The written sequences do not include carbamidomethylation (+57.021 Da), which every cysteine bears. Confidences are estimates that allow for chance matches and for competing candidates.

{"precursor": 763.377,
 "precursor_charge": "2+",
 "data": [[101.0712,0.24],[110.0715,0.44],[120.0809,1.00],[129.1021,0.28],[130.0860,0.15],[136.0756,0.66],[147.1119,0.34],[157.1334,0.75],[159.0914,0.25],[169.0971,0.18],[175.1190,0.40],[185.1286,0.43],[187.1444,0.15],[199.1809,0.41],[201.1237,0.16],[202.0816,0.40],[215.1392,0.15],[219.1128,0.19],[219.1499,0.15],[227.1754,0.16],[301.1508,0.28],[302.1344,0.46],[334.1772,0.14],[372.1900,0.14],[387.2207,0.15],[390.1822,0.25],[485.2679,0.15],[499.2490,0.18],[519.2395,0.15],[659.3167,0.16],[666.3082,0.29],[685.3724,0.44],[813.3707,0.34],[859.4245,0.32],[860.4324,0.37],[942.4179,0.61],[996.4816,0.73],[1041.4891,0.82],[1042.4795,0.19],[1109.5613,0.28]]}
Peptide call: ALSNVVEFFQEDK - 99%
Theoretical neutral mass: 1524.7460 Da | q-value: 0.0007 | From protein: Collagen alpha-6(VI) chain (col6a4a, A0AB32TBZ3) | Taxon: Danio rerio | Order not shown by the fragments: A1-L2, S3-V5, Q10-D12
Ion assignments: 101.0712 = Imm-Q, 120.0809 = Imm-F, 129.1021 = y1-H2O, 130.0860 = y1-NH3, 147.1119 = y1, 157.1334 = a2, 185.1286 = b2, 301.1508 = SNV internal, 485.2679 = b5, 519.2395 = y4, 666.3082 = y5, 813.3707 = y6, 942.4179 = y7, 1041.4891 = y8

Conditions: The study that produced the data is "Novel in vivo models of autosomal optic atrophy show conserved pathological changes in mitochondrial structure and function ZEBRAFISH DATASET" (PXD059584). The biological source of the sample is Danio rerio. Experimental condition: material: larval heads. Proteins were proteolysed with trypsin. Analysis was carried out on Q Exactive. Peaks come from MaxQuant's processed lists, in which most multiply charged fragments are given as 1+.